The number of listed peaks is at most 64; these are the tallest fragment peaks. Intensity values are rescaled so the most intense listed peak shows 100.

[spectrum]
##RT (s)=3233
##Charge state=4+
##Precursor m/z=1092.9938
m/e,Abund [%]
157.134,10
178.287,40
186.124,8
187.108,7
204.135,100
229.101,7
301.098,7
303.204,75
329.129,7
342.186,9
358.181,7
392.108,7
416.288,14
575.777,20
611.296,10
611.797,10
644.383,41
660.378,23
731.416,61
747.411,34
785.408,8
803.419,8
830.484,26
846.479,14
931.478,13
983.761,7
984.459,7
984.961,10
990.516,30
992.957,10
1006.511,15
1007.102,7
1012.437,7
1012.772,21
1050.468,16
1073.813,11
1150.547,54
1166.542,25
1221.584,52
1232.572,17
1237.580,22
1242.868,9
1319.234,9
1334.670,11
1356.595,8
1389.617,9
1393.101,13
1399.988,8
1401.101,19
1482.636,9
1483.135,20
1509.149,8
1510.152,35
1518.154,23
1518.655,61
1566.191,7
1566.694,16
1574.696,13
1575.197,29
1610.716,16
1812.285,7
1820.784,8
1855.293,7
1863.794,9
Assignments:
186.124,y2-H2O
187.108,b2
204.135,y2
229.101,internal-PM
303.204,y3
342.186,internal-PMI
392.108,internal-AC(+57.02)C(+57.02)
416.288,y4
575.777,y10 2+
611.296,y11 2+
611.797,y11 2+ iso1
644.383,y6
731.416,y7
785.408,b8-H2O
803.419,b8
830.484,y8
931.478,b9
990.516,y9
1150.547,y10
1221.584,y11
1334.670,y12
1401.101,b24 2+
1482.636,b25 2+
1483.135,b25 2+ iso1
1509.149,b26-H2O 2+
1518.154,b26 2+
1518.655,b26 2+ iso1
1566.191,b27-NH3 2+
1566.694,b27-NH3 2+ iso1
1574.696,b27 2+
1575.197,b27 2+ iso1
Proposed sequence: VSIDTSSLQYENDDLM(+15.99)RPDFNNDDYAIAC(+57.02)C(+57.02)VSPMIVGK (0.90)
Modifications: oxidation on M16, carbamidomethylation on C29 and carbamidomethylation on C30 | Theoretical neutral mass: 4367.9331 Da | Precursor mass error: +3.0 ppm | Cleavages seen: 15 of 37 | Species: Escherichia coli | Measured neutral mass: 4367.946 Da | Residues the ladder does not order: V1-S2, I3-L8, Y10-D24, P33-M34, G37-K38

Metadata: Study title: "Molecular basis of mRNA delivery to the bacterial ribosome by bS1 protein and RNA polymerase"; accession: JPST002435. The sample was sourced from Escherichia coli. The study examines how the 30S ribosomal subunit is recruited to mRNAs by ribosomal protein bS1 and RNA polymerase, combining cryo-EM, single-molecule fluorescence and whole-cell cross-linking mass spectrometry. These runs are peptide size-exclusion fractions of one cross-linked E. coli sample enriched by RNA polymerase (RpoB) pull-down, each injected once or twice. The sample: fraction: peptide SEC fraction 5. Proteins were digested with trypsin. Tandem mass spectra were obtained on Orbitrap Fusion Lumos by means of HCD fragmentation.